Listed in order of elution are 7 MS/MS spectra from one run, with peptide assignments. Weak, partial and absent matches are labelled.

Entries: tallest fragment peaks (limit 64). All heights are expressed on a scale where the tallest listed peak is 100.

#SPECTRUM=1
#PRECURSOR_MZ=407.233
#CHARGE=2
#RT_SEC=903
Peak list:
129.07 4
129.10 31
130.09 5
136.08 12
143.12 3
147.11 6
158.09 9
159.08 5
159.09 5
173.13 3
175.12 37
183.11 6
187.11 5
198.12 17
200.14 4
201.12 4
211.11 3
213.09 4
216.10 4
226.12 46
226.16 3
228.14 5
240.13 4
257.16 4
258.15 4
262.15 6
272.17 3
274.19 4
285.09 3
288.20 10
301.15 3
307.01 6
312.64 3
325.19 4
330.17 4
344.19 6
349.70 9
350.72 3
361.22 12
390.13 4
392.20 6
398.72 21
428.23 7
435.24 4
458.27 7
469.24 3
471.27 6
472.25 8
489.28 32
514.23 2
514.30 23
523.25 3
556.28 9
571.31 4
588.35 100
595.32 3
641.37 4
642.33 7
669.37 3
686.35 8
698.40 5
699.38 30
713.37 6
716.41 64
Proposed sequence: PQVQSVR (99%)
Backbone bonds with an ion: 6 of 6 | Protein: Beta-crystallin B2 (CRYBB2, P43320)
Marked peaks: {"y_1": 175.12, "y_2": 274.19, "y_3": 361.22, "y_4": 489.28, "y_5": 588.35, "y_6": 716.41, "b_2": 226.12, "b_3": 325.19, "y_1-NH3": 158.09, "y_2-NH3": 257.16, "y_3-NH3": 344.19, "y_4-H2O": 471.27, "y_4-NH3": 472.25, "y_6-H2O": 698.40, "y_6-NH3": 699.38, "y_6-H2O++": 349.70, "b_4-H2O": 435.24, "b_5-NH3": 523.25, "a_2": 198.12, "parent-NH3++": 398.72, "internal SV": 187.11, "internal QV-CO": 200.14, "internal QS": 216.10, "internal QV": 228.14}

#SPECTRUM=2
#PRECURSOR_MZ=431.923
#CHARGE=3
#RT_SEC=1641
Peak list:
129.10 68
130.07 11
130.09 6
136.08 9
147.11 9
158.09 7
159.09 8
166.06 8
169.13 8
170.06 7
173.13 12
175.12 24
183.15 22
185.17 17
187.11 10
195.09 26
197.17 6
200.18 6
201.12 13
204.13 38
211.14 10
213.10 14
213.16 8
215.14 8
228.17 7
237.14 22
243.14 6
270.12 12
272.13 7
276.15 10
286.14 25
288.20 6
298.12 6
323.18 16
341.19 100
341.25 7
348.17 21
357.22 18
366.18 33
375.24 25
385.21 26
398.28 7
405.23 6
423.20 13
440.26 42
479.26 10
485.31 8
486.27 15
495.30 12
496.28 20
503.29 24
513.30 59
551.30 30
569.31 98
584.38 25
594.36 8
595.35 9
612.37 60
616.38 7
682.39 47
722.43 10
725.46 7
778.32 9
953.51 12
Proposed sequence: KVLGDVIEVHGK (99%)
Backbone bonds with an ion: 10 of 11 | Protein: Alpha-crystallin B chain (CRYAB, P02511)
Marked peaks: {"y_1": 147.11, "y_2": 204.13, "y_3": 341.19, "y_4": 440.26, "y_5": 569.31, "y_6": 682.39, "y_9": 953.51, "b_2": 228.17, "b_3": 341.25, "b_4": 398.28, "b_5": 513.30, "b_6": 612.37, "b_7": 725.46, "y_1-H2O": 129.10, "y_1-NH3": 130.09, "y_2-NH3": 187.11, "y_3-H2O": 323.18, "y_5-H2O": 551.30, "y_5-H2O++": 276.15, "b_2-NH3": 211.14, "b_5-H2O": 495.30, "b_5-NH3": 496.28, "b_6-H2O": 594.36, "b_6-NH3": 595.35, "a_2": 200.18, "a_5": 485.31, "internal VL-CO": 185.17, "internal HG": 195.09, "internal VL": 213.16, "internal IE-CO": 215.14, "internal VH": 237.14, "internal IE": 243.14, "internal GDV": 272.13, "internal LGD": 286.14, "internal EVH-H2O": 348.17, "internal EVH": 366.18, "internal VLGD": 385.21, "internal EVHG": 423.20, "internal IEVH": 479.26}

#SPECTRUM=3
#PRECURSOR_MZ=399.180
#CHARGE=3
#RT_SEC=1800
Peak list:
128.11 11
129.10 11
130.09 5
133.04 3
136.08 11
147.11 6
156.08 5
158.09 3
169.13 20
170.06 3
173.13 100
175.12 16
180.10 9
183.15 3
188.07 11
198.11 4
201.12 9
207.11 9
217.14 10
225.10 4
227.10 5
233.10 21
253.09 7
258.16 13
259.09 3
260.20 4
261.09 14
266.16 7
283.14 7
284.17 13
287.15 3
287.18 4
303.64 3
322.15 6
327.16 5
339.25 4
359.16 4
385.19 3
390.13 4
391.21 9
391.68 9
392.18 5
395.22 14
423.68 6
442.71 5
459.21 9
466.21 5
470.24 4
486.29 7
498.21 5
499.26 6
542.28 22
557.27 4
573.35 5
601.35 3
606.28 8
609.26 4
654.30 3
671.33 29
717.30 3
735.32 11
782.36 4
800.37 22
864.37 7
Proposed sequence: no reliable match

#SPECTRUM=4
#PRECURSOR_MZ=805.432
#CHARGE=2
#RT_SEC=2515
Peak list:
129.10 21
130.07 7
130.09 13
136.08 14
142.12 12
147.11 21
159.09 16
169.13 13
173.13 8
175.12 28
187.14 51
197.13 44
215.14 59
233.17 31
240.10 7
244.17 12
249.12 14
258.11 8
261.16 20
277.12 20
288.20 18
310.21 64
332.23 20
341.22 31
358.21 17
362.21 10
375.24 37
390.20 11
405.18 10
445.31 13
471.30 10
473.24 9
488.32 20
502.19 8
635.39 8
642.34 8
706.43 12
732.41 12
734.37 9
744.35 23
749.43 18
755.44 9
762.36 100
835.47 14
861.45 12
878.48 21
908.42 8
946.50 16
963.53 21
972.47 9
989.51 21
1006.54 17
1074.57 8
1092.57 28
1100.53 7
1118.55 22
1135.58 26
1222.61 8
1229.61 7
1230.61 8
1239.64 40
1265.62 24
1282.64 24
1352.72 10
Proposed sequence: LTIFEQENFLGK[+43.0058]K (90%)
Backbone bonds with an ion: 10 of 12 | Protein: Beta-crystallin A4 (CRYBA4, P53673)
Marked peaks: {"y_1": 147.11, "y_3": 375.24, "y_4": 488.32, "y_5": 635.39, "y_6": 749.43, "y_7": 878.48, "y_8": 1006.54, "y_9": 1135.58, "y_10": 1282.64, "b_2": 215.14, "y_1-H2O": 129.10, "y_1-NH3": 130.09, "y_3-NH3": 358.21, "y_4-NH3": 471.30, "y_8-NH3": 989.51, "y_9-NH3": 1118.55, "y_10-NH3": 1265.62, "b_2-H2O": 197.13, "b_3-H2O": 310.21, "a_2": 187.14, "internal IF-CO": 233.17, "internal EQ-H2O": 240.10, "internal FE-CO": 249.12, "internal EQ": 258.11, "internal IF": 261.16, "internal FE": 277.12, "internal TIF": 362.21, "internal IFE": 390.20, "internal FEQ": 405.18}

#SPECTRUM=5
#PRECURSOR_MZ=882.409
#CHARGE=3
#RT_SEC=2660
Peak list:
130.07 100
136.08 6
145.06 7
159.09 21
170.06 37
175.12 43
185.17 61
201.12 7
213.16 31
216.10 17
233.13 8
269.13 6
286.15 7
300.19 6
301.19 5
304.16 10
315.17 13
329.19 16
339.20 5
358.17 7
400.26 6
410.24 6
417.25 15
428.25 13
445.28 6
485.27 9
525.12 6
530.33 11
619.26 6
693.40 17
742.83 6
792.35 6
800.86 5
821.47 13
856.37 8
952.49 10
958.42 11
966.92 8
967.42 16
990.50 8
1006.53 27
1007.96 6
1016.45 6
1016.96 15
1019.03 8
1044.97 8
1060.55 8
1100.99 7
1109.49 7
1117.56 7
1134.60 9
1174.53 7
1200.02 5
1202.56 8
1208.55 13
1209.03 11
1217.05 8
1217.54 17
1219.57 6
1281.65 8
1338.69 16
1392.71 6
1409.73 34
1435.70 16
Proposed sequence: VLSGAWVGFEHAGFQGQQYILER and an iron(III) ion in place of three protons (+52.911 Da), position not fixed by the fragments (90%)
Protein: Beta-crystallin A4 (CRYBA4, P53673)
Marked peaks: {"y_1": 175.12, "y_2": 304.16, "y_3": 417.25, "y_4": 530.33, "y_5": 693.40, "y_8": 1006.53, "y_9": 1134.60, "y_10": 1281.65, "y_11": 1338.69, "y_12": 1409.73, "y_16++": 966.92, "y_17++": 1016.45, "y_18++": 1109.49, "b_2": 213.16, "b_3": 300.19, "b_5": 428.25, "y_2-H2O": 286.15, "y_9-NH3": 1117.56, "y_12-NH3": 1392.71, "y_16-NH3++": 958.42, "b_4-H2O": 339.20, "b_5-H2O": 410.24, "a_2": 185.17, "a_5": 400.26, "internal SG": 145.06, "internal LS": 201.12, "internal SGA": 216.10, "Imm-Y": 136.08, "Imm-W": 159.09, "y_16++ iso1": 967.42, "y_17++ iso1": 1016.96}

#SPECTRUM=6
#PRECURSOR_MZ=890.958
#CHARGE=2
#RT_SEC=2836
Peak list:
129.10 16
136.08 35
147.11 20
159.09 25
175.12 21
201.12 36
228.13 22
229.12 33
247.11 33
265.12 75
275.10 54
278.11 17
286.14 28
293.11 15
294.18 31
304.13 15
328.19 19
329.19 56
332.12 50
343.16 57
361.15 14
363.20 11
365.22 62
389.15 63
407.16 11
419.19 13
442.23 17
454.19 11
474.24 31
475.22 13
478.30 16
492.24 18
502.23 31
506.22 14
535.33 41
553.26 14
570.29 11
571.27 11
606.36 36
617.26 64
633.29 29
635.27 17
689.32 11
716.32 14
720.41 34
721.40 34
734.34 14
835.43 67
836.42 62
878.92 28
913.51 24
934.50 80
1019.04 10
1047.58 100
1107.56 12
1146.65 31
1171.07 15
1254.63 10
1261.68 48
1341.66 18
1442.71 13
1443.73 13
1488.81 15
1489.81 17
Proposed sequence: EYGGLDVLVN[+0.9840]NAGIAFK (55%) / EYGGLDVLVNN[+0.9840]AGIAFK (40%)
Protein: Carbonyl reductase [NADPH] 1 (CBR1, P16152)
Marked peaks for the leading candidate: {"y_1": 147.11, "y_2": 294.18, "y_3": 365.22, "y_4": 478.30, "y_5": 535.33, "y_6": 606.36, "y_7": 720.41, "y_8": 835.43, "y_9": 934.50, "y_10": 1047.58, "y_11": 1146.65, "y_12": 1261.68, "y_15": 1488.81, "b_2": 293.11, "b_4": 407.16, "b_6": 635.27, "b_7": 734.34, "y_1-H2O": 129.10, "b_2-H2O": 275.10, "b_3-H2O": 332.12, "b_4-H2O": 389.15, "b_5-H2O": 502.23, "b_6-H2O": 617.26, "a_2": 265.12, "internal LD-CO": 201.12, "internal GGL": 228.13, "internal LD": 229.12, "internal YGG": 278.11, "internal GLD": 286.14, "internal LDV": 328.19, "internal GGLD": 343.16, "internal LVN[+0.9840]N": 442.23, "Imm-Y": 136.08, "y_15 iso1": 1489.81}

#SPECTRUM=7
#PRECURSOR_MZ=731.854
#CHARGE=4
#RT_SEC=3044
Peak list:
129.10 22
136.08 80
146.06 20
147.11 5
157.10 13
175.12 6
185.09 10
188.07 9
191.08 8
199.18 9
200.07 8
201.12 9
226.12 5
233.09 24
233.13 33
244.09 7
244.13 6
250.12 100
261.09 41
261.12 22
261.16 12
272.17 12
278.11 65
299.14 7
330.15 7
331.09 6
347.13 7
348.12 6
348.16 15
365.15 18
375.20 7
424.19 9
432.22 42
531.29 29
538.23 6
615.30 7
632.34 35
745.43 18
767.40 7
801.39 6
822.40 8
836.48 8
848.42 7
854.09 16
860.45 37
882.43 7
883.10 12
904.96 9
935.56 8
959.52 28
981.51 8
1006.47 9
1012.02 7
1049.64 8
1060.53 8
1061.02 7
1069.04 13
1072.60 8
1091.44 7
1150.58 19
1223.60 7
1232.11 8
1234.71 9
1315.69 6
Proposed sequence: NYSPYYNTIDDLKDQIVDLTVGNNK, carrying a sodium ion in place of a proton (+21.982 Da) at an undetermined site (90%)
Protein: Keratin, type I cytoskeletal 9 (KRT9, P35527)
Marked peaks: {"y_1": 147.11, "y_2": 261.16, "y_3": 375.20, "y_4": 432.22, "y_5": 531.29, "y_6": 632.34, "y_8": 860.45, "y_9": 959.52, "y_10": 1072.60, "y_12": 1315.69, "y_16++": 904.96, "y_18++": 1012.02, "y_19++": 1069.04, "y_20++": 1150.58, "y_21++": 1232.11, "y_22+++": 854.09, "y_23+++": 883.10, "b_2": 278.11, "b_3": 365.15, "y_1-H2O": 129.10, "y_2-NH3": 244.13, "y_19-NH3++": 1060.53, "y_21-NH3++": 1223.60, "b_2-NH3": 261.09, "b_3-H2O": 347.13, "b_3-NH3": 348.12, "a_2": 250.12, "internal VG": 157.10, "internal SP": 185.09, "internal TV": 201.12, "internal PY-CO": 233.13, "internal DQ": 244.09, "internal PY": 261.12, "internal YSP-H2O": 330.15, "internal YSP": 348.16, "internal PYY": 424.19, "internal PYYN": 538.23, "Imm-Y": 136.08}

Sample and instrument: Sample organism: Homo sapiens. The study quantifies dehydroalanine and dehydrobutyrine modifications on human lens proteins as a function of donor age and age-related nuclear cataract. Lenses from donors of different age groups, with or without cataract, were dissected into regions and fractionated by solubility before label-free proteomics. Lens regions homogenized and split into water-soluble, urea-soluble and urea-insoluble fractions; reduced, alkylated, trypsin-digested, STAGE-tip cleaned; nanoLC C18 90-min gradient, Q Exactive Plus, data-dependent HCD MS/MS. Experimental condition: material: lens fiber cells; extract: urea-insoluble fraction. The sample was digested using trypsin. Fragment ions were generated by HCD.